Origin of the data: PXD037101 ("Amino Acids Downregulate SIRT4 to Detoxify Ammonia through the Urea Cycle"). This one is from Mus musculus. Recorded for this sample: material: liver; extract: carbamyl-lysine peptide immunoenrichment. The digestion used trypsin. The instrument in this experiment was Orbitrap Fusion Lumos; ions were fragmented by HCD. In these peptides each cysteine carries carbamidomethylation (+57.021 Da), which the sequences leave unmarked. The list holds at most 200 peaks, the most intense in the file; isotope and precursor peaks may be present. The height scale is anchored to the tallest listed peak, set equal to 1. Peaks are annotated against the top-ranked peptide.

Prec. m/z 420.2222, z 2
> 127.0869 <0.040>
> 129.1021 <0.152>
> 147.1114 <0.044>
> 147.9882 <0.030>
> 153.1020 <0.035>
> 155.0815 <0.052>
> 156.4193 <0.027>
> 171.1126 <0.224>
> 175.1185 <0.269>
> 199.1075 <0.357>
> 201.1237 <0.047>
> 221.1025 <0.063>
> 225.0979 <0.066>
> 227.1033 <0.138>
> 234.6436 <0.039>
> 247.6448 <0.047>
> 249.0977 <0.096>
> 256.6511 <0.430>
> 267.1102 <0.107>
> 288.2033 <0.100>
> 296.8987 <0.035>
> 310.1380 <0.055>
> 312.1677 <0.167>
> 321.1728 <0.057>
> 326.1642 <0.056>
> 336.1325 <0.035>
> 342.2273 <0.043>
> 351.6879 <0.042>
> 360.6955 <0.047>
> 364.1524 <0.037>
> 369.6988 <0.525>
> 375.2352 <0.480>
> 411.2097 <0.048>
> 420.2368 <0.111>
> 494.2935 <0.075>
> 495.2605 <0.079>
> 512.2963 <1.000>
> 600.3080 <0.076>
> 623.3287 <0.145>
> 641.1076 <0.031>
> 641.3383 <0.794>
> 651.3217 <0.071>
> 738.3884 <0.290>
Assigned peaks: 512.2963: y4 | 641.3383: y5 | 369.6988: y6++ | 375.2352: y3 | 256.6511: y4++ | 199.1075: b2 | 738.3884: y6 | 175.1185: y1 | 171.1126: a2 | 312.1677: y5-H2O++ | 623.3287: y5-H2O | 227.1033: PE internal | 267.1102: EH internal | 288.2033: y2 | 249.0977: EH-H2O internal | 225.0979: HS internal | 321.1728: y5++ | 310.1380: b3-H2O | 247.6448: y4-H2O++ | 201.1237: SI internal | 360.6955: y6-H2O++
Leading candidate: TPEHSIR
Confidence: 0.99
Molecular formula: C35H58N12O12
Theoretical neutral mass: 838.4297 Da
Mass error: +0.2 ppm
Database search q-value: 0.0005
Taxon: Mus musculus
Neutral mass: 838.430 Da
Order taken from the database: none